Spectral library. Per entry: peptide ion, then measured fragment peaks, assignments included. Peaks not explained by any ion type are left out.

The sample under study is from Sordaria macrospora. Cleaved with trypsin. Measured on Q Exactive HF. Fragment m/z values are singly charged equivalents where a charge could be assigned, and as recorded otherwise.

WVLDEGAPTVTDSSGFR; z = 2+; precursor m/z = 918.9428
[
1551.726=15 (y15)
1438.634=12 (y14)
1323.618=8 (y13)
1194.572=31 (y12)
1137.554=11 (y11)
1066.518=94 (y10)
1048.519=1 (y10-H2O)
969.471=2 (b9)
868.411=3 (b8)
769.353=16 (y7)
751.348=5 (y7-H2O)
668.305=3 (y6)
553.274=28 (y5)
525.251=2 (y10-NH3^2)
514.260=8 (b4)
399.239=3 (b3)
373.134=9 (int(DEGA))
358.160=6 (int(LDE))
328.189=2 (int(VLD))
302.097=9 (int(DEG))
286.156=52 (b2)
258.161=100 (a2)
245.078=3 (int(DE))
229.118=9 (int(LD))
213.159=2 (int(VL))
201.124=2 (int(TV))
187.071=1 (int(EG))
183.114=2 (int(TV-H2O))
175.119=9 (y1)
159.092=29 (Imm-W)
158.093=1 (y1-NH3)
]
Est. probability: 99%

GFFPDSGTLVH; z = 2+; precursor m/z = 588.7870
[
825.411=9 (y8)
728.356=5 (y7)
613.334=6 (y6)
571.274=4 (int(PDSGTL))
368.230=2 (y3)
359.193=2 (int(SGTL))
300.121=2 (int(PDS))
255.146=6 (y2)
213.087=7 (int(PD))
205.098=10 (b2)
185.093=3 (int(PD-CO))
177.103=24 (a2)
156.077=28 (y1)
120.081=100 (Imm-F)
110.072=8 (Imm-H)
86.097=11 (Imm-L/I)
]
Est. probability: 99%